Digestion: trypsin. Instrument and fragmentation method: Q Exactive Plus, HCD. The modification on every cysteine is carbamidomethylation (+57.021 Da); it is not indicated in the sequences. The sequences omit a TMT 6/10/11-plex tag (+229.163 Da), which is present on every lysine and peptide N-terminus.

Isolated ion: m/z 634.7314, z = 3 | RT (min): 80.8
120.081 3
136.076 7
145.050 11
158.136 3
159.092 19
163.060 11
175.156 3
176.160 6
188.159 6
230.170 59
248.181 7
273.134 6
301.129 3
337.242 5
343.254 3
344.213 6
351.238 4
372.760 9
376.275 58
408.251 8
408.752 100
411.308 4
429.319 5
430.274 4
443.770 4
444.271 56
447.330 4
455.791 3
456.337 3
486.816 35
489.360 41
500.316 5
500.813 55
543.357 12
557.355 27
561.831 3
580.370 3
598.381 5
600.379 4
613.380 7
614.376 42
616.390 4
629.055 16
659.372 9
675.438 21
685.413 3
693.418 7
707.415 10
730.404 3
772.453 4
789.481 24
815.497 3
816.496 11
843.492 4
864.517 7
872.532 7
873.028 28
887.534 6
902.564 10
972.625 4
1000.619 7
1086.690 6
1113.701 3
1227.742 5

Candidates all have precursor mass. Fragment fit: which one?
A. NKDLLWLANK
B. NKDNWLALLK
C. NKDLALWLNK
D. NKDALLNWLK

Candidate D: NKDALLNWLK. Looking at matched b and y ions, we get 6 for A, 10 for B, 12 for C and 19 for D.

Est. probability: 99%
Fragment annotation:
159.092,imm. W
230.170,tag ion
273.134,int. NW-CO
301.129,int. NW
344.213,b1+
351.238,b2++
376.275,y1+
408.752,b3++
444.271,b4++
489.360,y2+
500.813,b5++
557.355,b6++
614.376,b7++
629.055,p-NH3+++
675.438,y3+
707.415,b8++
772.453,y4-NH3+
789.481,y4+
816.496,b3+
887.534,b4+
902.564,y5+
972.625,a5+
1000.619,b5+
1086.690,y7+
1113.701,b6+
1227.742,b7+